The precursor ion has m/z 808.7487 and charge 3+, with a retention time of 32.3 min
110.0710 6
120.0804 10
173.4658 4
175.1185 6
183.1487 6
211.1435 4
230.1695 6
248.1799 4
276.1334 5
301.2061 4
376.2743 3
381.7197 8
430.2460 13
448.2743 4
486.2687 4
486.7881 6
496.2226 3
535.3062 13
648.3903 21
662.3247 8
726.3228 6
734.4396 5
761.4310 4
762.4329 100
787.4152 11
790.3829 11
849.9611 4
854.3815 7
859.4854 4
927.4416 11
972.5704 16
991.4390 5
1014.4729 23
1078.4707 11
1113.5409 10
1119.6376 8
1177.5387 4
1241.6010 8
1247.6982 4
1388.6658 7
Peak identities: 110.07 imm(H), 120.08 imm(F), 175.12 y1, 183.15 PL-CO internal, 211.14 PL internal, 230.17 intact tag, 276.13 FQ internal, 301.21 b1, 448.27 b2, 486.27 PLFQ internal, 496.22 y8^2+, 535.31 b3, 648.39 b4, 662.32 y6-CH4SO, 726.32 y6, 734.44 a5, 762.43 b5, 787.42 parent-CH4SO^3+, 790.38 y7-CH4SO, 849.96 b13^2+, 854.38 y7, 859.49 b6, 927.44 y8-CH4SO, 972.57 b7, 991.44 y8, 1014.47 y9-CH4SO, 1078.47 y9, 1113.54 y10-CH4SO, 1119.64 b8, 1177.54 y10, 1241.60 y11-CH4SO, 1247.70 b9, 1388.67 y12-CH4SO
Best hit: [TMT6plex]-AFSLNPLFQVSHQFAM[Oxidation]GER (99%)
Mods: a TMT 6/10/11-plex tag on the N-terminus and oxidation on M16
Formula: C107[13C]4H167N28[15N]O30S
Intensity explained: 90%
Backbone bonds with an ion: 14 of 18
Protein's organism: Chaetomium thermophilum
Observed mass: 2423.224 Da
Order taken from the database: F14-E18

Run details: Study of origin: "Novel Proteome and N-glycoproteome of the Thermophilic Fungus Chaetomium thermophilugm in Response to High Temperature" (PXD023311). Derived from Thermochaetoides thermophila. For digestion, trypsin was used. Mass spectrometer Q Exactive Plus, fragmentation HCD.